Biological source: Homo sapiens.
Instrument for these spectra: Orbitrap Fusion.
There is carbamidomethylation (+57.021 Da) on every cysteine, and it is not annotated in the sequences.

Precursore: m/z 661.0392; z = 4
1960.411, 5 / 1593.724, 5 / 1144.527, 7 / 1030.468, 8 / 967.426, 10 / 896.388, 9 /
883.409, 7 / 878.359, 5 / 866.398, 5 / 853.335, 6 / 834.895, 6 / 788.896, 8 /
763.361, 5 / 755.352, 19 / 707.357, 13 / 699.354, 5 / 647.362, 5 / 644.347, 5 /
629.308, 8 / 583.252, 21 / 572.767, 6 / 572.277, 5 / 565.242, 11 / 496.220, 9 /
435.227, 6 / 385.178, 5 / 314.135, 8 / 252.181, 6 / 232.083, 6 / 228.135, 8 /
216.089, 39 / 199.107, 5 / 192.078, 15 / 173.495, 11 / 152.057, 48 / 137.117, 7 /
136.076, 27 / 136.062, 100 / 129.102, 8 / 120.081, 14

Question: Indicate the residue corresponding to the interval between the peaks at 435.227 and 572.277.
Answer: The gap amounts to 137.050; the matching residue is histidine (H) at residue mass 137.059.

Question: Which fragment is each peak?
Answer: 435.227 is y3, 572.277 is y4, 853.335 is y7, 496.220 is b4, 583.252 is b5, 896.388 is b8, 967.426 is b9, 755.352 is y7-H3PO4, 883.409 is y8-H3PO4, 1030.468 is y9-H3PO4, 1144.527 is y10-H3PO4, 572.767 is y10-H3PO4++, 629.308 is y11-H3PO4++, 707.357 is y13-H3PO4++, 788.896 is y14-H3PO4++, 565.242 is b5-H2O, 763.361 is b7-H2O, 878.359 is b8-H2O, 199.107 is int. PT, 228.135 is int. IN, 314.135 is int. PTD, 385.178 is int. PTDA, 120.081 is imm(F), 136.076 is imm(Y)

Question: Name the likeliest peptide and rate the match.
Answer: HTEQSPTDAYGVINFQGGS(ph)HSYR(+10), probability 98%

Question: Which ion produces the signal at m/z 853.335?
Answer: m/z 853.335, ion y7, the last 7 residues (GGSHSYR), charge 1+.